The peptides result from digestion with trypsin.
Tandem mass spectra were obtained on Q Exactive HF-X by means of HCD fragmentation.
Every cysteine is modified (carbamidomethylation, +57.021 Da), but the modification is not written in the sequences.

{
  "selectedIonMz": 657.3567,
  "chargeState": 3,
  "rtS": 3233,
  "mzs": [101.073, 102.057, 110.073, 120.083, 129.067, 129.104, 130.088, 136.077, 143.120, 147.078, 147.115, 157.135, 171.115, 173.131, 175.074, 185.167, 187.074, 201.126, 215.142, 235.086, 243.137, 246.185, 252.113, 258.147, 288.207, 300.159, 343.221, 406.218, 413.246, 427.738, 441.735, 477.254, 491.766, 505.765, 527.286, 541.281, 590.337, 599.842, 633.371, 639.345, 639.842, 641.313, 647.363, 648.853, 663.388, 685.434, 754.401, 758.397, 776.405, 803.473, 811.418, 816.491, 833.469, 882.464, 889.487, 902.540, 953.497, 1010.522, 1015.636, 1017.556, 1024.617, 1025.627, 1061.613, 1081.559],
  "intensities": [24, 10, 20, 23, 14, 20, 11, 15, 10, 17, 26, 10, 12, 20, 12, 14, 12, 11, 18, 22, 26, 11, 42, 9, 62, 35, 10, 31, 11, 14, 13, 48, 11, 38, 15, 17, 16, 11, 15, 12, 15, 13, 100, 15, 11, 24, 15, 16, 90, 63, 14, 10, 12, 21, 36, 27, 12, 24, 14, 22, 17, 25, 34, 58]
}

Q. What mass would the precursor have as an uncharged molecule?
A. Computed: 1969.048 Da. Method: (m/z − 1.00728) × 3.

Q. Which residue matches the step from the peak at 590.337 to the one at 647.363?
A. They sit 57.026 apart, and that matches glycine (G) (residue mass 57.021).

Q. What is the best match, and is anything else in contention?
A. SM[Oxidation]VGHLLGAAGAIEGIACVK
Confidence: very high
Other contenders: none close

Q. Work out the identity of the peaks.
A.
y(6) 647.363
y(7) 776.405
b(12) 1081.559
y(4) 477.254
b(11)^2+ 505.765
y(8) 889.487
internal IEG 300.159
y(3) 406.218
y(1) 147.115
internal IE 243.137
b(11) 1010.522
internal GA-CO 101.073
y(10) 1017.556
b(9) 882.464
y(1)-H2O 129.104
immonium H 110.073
internal IE-CO 215.142
b(12)^2+ 541.281
y(5) 590.337
y(7)-H2O 758.397
b(7) 754.401
b(8) 811.418
internal GA 129.067
b(6) 641.313
b(9)^2+ 441.735
b(10) 953.497
internal LG 171.115
internal EG 187.074
internal IEGI 413.246
y(2) 246.185
y(1)-NH3 130.088
internal LG-CO 143.120
immonium E 102.057

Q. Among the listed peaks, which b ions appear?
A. b6, b7, b8, b9, b10, b11 and b12.

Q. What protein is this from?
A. 3-oxoacyl-[acyl-carrier-protein] synthase 2 (fabF, A0AAW9K1L4, Carnobacterium maltaromaticum), residues 335 to 354.

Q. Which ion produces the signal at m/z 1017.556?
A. Ion y(10) is the peak at m/z 1017.556: the last 10 residues (GAIEGIACVK), charge 1+.